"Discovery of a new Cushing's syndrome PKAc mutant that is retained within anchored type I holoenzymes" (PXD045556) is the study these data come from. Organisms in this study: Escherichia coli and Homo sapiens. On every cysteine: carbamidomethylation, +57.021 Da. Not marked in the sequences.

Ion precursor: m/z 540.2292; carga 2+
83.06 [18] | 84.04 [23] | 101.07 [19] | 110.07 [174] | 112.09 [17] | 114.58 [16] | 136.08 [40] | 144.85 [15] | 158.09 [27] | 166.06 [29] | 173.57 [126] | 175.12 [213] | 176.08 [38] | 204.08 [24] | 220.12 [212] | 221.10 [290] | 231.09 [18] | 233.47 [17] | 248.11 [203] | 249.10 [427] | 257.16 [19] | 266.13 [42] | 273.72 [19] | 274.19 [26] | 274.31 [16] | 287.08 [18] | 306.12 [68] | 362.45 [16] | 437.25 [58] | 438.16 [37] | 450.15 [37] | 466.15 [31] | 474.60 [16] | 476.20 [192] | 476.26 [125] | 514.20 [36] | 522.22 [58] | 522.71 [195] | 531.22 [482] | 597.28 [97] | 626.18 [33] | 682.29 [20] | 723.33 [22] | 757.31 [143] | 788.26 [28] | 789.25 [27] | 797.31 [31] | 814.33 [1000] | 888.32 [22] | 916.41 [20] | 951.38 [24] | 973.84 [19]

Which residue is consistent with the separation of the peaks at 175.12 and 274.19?
Peak-to-peak difference 99.07; matches valine (V), residue mass 99.07.

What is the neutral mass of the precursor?
It comes to 1078.444 Da, via (m/z − 1.00728) × 2.

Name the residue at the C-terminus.
Arginine, written R.

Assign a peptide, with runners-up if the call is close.
QHGCCYVR
Estimated probability: 99%
Next best: none in contention

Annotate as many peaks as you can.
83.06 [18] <?> | 84.04 [23] <imm. Q-NH3> | 101.07 [19] <a1> | 110.07 [174] <imm. H> | 112.09 [17] <imm. R-NH3> | 114.58 [16] <?> | 136.08 [40] <imm. Y> | 144.85 [15] <?> | 158.09 [27] <y1-NH3> | 166.06 [29] <?> | 173.57 [126] <?> | 175.12 [213] <y1> | 176.08 [38] <?> | 204.08 [24] <?> | 220.12 [212] <?> | 221.10 [290] <?> | 231.09 [18] <?> | 233.47 [17] <?> | 248.11 [203] <b2-H2O> | 249.10 [427] <b2-NH3> | 257.16 [19] <y2-NH3> | 266.13 [42] <b2> | 273.72 [19] <?> | 274.19 [26] <y2> | 274.31 [16] <?> | 287.08 [18] <?> | 306.12 [68] <b3-NH3> | 362.45 [16] <?> | 437.25 [58] <y3> | 438.16 [37] <?> | 450.15 [37] <?> | 466.15 [31] <b4-NH3> | 474.60 [16] <?> | 476.20 [192] <y7(2+)> | 476.26 [125] <?> | 514.20 [36] <?> | 522.22 [58] <?> | 522.71 [195] <?> | 531.22 [482] <prec-H2O(2+)> | 597.28 [97] <y4> | 626.18 [33] <b5-NH3> | 682.29 [20] <?> | 723.33 [22] <?> | 757.31 [143] <y5> | 788.26 [28] <b6-H2O> | 789.25 [27] <b6-NH3> | 797.31 [31] <y6-NH3> | 814.33 [1000] <y6> | 888.32 [22] <b7-NH3> | 916.41 [20] <?> | 951.38 [24] <y7> | 973.84 [19] <?>

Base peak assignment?
The ion at m/z 814.33 is y6, corresponding to the last 6 residues (GCCYVR), charge 1+.

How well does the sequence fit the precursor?
Calculation gives m/z 540.2291, hence an error of +0.2 ppm.

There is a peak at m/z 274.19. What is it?
You are looking at y2 at m/z 274.19, which corresponds to the last 2 residues (VR), charge 1+.

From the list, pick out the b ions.
b2.